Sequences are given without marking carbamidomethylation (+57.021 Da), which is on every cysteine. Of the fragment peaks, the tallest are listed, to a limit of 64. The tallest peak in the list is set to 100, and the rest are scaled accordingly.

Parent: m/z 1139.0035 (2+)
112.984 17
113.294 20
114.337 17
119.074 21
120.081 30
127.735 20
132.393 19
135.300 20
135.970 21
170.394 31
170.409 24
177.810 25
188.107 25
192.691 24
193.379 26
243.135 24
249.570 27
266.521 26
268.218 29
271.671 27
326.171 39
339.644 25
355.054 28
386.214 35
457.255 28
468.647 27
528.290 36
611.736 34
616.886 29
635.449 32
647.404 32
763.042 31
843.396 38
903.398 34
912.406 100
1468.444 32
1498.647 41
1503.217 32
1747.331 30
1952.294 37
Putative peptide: LLEPLDLS[Phospho]GGDEDEGEAAGGPR
Confidence in the match: highly likely
Other candidates: none in contention
Modified residues: phosphorylation on S8
Elemental formula: C91H146N25O41P
Precursor mass error: +3.5 ppm
Share of listed intensity explained: 27%
Bond coverage: 4 of 21
Ions assigned: 912.406 (y19-H3PO4^2), 1498.647 (y16-H3PO4), 326.171 (int PLD), 843.396 (y9), 528.290 (y6), 386.214 (y4), 457.255 (y5)

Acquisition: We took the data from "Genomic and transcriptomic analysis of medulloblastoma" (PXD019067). Sample: Mus musculus. Experimental condition: material: cerebellar neural progenitor cells (primary culture); extract: phosphopeptides. Proteolysis: trypsin. Spectrometer: LTQ Orbitrap Elite.